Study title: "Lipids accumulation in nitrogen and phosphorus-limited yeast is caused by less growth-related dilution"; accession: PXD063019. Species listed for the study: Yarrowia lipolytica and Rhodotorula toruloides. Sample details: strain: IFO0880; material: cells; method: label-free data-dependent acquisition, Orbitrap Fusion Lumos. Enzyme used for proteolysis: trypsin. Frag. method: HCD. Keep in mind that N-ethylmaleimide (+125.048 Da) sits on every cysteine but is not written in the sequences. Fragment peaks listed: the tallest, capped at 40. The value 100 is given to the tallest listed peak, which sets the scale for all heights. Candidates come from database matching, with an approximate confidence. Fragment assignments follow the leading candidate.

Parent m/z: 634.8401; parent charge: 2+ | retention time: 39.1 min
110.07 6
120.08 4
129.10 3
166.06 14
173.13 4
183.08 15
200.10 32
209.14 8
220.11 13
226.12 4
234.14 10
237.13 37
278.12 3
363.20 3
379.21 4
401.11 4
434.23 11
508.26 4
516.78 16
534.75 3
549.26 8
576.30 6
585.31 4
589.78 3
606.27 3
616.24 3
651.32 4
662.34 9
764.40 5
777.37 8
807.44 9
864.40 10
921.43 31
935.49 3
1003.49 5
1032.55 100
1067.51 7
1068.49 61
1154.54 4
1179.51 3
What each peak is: 379.21: y3, 508.26: y4, 807.44: y7, 935.49: y8, 1032.55: y9, 516.78: y9++, 585.31: y10++, 237.13: b2, 576.30: y10-H2O++, 209.14: a2, 226.12: int. PQ, 110.07: immonium H, 120.08: immonium F
Putative peptide: VHPQTVVEGFR
ID confidence: 0.99
Close rivals: none close
PTMs: none; Monoisotopic mass: 1267.6673 Da; Precursor mass error: -1.3 ppm; Explained intensity: 42%; Bond coverage: 6 of 10; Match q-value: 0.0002; Observed mass: 1267.666 Da; Order taken from the database: T5-V7, G9-R11